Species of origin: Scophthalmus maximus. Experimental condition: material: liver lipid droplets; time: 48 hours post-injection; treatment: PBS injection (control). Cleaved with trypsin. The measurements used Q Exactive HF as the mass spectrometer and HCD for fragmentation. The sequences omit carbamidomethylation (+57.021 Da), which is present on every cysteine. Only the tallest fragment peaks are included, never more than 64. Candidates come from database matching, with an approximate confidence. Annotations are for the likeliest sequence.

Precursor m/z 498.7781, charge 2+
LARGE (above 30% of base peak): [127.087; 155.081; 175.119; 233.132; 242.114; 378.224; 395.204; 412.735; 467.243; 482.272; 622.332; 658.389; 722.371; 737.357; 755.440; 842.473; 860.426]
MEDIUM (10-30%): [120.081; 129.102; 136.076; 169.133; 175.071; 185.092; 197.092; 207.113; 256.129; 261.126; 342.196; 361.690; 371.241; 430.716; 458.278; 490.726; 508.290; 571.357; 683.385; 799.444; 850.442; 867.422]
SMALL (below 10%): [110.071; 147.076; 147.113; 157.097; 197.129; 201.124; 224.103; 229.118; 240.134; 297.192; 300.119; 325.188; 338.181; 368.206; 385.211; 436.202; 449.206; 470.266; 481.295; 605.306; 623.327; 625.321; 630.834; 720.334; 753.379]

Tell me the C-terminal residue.
Arginine, written R.

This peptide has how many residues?
Its length is 10 residues.

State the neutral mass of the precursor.
Take the m/z, subtract 1.00728, multiply what remains by 2, and you get 995.542 Da.

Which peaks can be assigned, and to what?
y1 +R at 175.119, y3 +PV at 371.241, y5 +LS at 571.357, y6 +S at 658.389, y7 +P at 755.440, y7++ at 378.224, y8 +S at 842.473, y9++ +P at 470.266, b2 +GP at 155.081, b3 +S at 242.114, y8-H2O++ at 412.735, b3-H2O at 224.103, a2 at 127.087, SPSL internal at 385.211

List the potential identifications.
#1 GPSPSLSPVR 0.99
Likely co-fragmented peptide: M(ox)LDNLGYR/2 at m/z 499.24, with b2 at 261.126, y2 at 338.181, y3 at 395.204, y4 at 508.290, y5 at 622.332, y6 at 737.357, y7 at 850.442